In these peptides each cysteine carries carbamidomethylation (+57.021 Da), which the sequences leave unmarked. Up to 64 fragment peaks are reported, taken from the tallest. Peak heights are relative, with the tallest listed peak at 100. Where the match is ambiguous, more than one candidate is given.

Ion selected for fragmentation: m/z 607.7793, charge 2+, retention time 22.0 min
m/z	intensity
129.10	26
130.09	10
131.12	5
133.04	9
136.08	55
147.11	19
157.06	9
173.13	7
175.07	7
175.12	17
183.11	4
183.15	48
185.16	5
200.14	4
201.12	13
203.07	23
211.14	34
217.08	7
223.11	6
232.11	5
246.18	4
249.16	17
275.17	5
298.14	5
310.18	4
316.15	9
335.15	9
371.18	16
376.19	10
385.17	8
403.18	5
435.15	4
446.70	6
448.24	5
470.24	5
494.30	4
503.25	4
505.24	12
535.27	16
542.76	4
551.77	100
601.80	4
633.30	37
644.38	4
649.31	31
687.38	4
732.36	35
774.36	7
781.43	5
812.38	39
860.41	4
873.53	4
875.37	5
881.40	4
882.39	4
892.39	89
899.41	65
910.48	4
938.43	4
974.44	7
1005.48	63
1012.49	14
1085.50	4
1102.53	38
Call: SDLSYNSLCR
Estimated confidence: firm
Other possibilities: n/a
PTMs: only the fixed ones | Elemental formula: C49H79N15O19S | Theoretical neutral mass: 1213.5397 Da | Mass error: +3.5 ppm | Share of listed intensity explained: 31% | Backbone bonds with an ion: 8 of 9 | Order not shown by the fragments: S1-D2
Annotation: 133.04 [immonium C(cam)] | 136.08 [immonium Y] | 175.07 [a2] | 175.12 [y1] | 203.07 [b2] | 298.14 [b3-H2O] | 316.15 [b3] | 335.15 [y2] | 385.17 [b4-H2O] | 403.18 [b4] | 448.24 [y3] | 535.27 [y4] | 649.31 [y5] | 812.38 [y6] | 881.40 [y7-H2O] | 882.39 [y7-NH3] | 899.41 [y7] | 1012.49 [y8]

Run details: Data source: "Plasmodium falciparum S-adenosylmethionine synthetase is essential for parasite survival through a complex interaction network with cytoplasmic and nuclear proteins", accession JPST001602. Sample conditions: organism: Plasmodium falciparum; strain: NF54; extract: streptavidin pull-down of biotinylated proteins; method: nanoLC-MS/MS Orbitrap Exploris 480 DDA positive mode. Protease used: trypsin. The fragmentation method was HCD.